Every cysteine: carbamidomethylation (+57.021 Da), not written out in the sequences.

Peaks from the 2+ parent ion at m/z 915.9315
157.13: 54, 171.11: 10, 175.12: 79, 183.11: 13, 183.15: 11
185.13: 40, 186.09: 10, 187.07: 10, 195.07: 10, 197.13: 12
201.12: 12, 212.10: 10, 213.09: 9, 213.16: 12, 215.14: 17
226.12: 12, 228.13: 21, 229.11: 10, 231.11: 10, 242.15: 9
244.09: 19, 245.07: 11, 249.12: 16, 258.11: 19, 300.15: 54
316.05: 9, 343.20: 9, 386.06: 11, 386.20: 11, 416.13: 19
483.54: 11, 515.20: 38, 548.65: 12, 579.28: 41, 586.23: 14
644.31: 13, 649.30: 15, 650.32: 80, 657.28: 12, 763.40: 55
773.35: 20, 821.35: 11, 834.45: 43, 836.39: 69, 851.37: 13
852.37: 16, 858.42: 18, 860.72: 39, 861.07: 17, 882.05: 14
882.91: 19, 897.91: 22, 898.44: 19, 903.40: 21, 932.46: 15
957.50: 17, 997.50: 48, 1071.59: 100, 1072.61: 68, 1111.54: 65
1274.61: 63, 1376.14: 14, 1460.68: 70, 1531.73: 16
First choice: AIDAGEYNYAIAFQER [fairly high]
Elemental formula: C82H119N21O27
Calculated monoisotopic mass: 1829.8584 Da
Precursor error: -5.4 ppm
Matched intensity: 47%
Explained peaks: {"157.13": "a2", "175.12": "y1", "185.13": "b2", "187.07": "internal DA", "201.12": "internal ID-CO", "229.11": "internal ID", "244.09": "internal DAG", "258.11": "internal QE", "300.15": "b3", "579.28": "y4", "650.32": "y5", "763.40": "y6", "834.45": "y7", "997.50": "y8", "1111.54": "y9", "1274.61": "y10", "1460.68": "y12", "1531.73": "y13"}

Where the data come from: The proteins had been digested by trypsin. The peptide ions were fragmented by HCD; the mass spectrometer was Q Exactive.